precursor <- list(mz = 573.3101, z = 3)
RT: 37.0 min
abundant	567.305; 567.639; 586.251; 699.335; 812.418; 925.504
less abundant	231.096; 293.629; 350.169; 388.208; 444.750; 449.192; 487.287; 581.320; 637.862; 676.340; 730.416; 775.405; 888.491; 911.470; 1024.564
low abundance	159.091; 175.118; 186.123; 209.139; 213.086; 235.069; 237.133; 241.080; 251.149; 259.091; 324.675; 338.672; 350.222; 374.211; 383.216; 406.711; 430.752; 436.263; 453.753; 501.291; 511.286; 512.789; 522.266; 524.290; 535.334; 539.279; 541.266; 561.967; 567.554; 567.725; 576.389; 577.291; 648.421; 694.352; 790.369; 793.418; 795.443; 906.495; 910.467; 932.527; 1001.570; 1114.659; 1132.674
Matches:
- EEGKIHVLILHNC[Carbamidomethyl]R	confident, 99%
Mods: carbamidomethylation on C13
Calculated monoisotopic mass: 1716.9094 Da
Cleavages seen: 10 of 13
Protein match: Titin (Ttn, A2ASS6)
Protein positions: 13945-13958
Organism: Mus musculus
Stretches of unproven order: G3-K4, N12-C13
Peaks accounted for: {"y(1)": 175.118, "int GK": 186.123, "int HV-CO": 209.139, "a(2)": 231.096, "int HV": 237.133, "b(2)-H2O": 241.080, "int IH": 251.149, "b(2)": 259.091, "y(4)^2+": 293.629, "b(6)-H2O^2+": 338.672, "y(5)^2+": 350.169, "b(7)-H2O^2+": 388.208, "y(6)^2+": 406.711, "int GKIH": 436.263, "b(8)-H2O^2+": 444.750, "y(3)": 449.192, "b(8)^2+": 453.753, "b(9)-H2O^2+": 501.291, "y(8)^2+": 512.789, "b(5)-H2O": 539.279, "p-H2O^3+": 567.305, "p-NH3^3+": 567.639, "y(9)^2+": 581.320, "y(4)": 586.251, "y(10)^2+": 637.862, "b(6)-H2O": 676.340, "b(6)": 694.352, "y(5)": 699.335, "y(12)^2+": 730.416, "b(7)-H2O": 775.405, "b(7)": 793.418, "y(6)": 812.418, "b(8)-H2O": 888.491, "b(8)": 906.495, "y(7)": 925.504, "b(9)-H2O": 1001.570, "y(8)": 1024.564, "b(10)-H2O": 1114.659, "b(10)": 1132.674}

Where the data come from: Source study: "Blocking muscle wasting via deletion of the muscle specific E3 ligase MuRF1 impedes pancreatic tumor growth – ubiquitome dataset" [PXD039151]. Organism of origin: Mus musculus. Sample details: material: tibialis anterior muscle (pooled); extract: diGly (K-ε-GG) ubiquitin remnant peptide enrichment. Proteins were proteolysed with trypsin. Peptides were fragmented with HCD and the spectra were recorded on Orbitrap Fusion Lumos.